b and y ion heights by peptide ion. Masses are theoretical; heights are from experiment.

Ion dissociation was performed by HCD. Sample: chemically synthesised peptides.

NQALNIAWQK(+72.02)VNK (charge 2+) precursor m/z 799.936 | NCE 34
147.113 [16.6] [y1]
243.109 [100.0] [b2]
261.156 [26.2] [y2]
314.146 [87.3] [b3]
360.224 [15.7] [y3]
427.230 [9.9] [b4]
560.340 [35.1] [y4]
654.357 [7.4] [b6]
688.399 [16.2] [y5]
874.478 [30.0] [y6]
945.515 [49.7] [y7]
1058.599 [17.9] [y8]
1172.642 [32.4] [y9]
1285.726 [15.4] [y10]
1356.763 [16.3] [y11]

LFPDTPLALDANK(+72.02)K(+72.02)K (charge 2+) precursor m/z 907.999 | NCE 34
147.113 [21.5] [y1]
261.160 [16.6] [b2]
347.229 [39.6] [y2]
358.213 [3.9] [b3]
547.345 [23.3] [y3]
621.359 [11.2] [y10 2+]
661.388 [17.7] [y4]
732.425 [54.2] [y5]
777.922 [4.7] [y13 2+]
847.452 [48.4] [y6]
855.461 [11.8] [b8]
960.536 [57.3] [y7]
1031.573 [72.9] [y8]
1144.657 [23.6] [y9]
1241.710 [100.0] [y10]
1342.758 [9.5] [y11]
1457.785 [9.6] [y12]
1554.837 [19.4] [y13]

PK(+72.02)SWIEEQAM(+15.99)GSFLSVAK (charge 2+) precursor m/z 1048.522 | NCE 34
147.113 [30.5] [y1]
218.150 [39.8] [y2]
298.176 [100.0] [b2]
317.218 [12.4] [y3]
385.208 [79.1] [b3]
404.250 [44.4] [y4]
517.334 [19.8] [y5]
571.280 [45.2] [b9 2+]
571.287 [45.2] [b4]
664.403 [11.4] [y6]
673.308 [9.7] [b11 2+]
684.372 [14.1] [b5]
808.456 [19.4] [y8]
955.492 [13.0] [y9]
1026.529 [21.6] [y10]
1283.630 [26.0] [y12]
1412.673 [30.2] [y13]
1525.757 [14.1] [y14]

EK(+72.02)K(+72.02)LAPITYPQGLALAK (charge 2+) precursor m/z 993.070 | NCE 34
147.113 [10.7] [y1]
218.150 [20.6] [y2]
330.166 [38.9] [b2]
331.234 [9.1] [y3]
402.271 [21.9] [y4]
515.355 [5.6] [y5]
530.282 [66.7] [b3]
572.377 [23.7] [y6]
643.356 [4.2] [b10 2+]
643.366 [4.2] [b4]
700.435 [3.1] [y7]
797.488 [100.0] [y8]
960.551 [17.2] [y9]
1061.599 [18.1] [y10]
1174.683 [3.9] [y11]
1271.736 [62.0] [y12]
1342.773 [13.5] [y13]
1455.857 [5.1] [y14]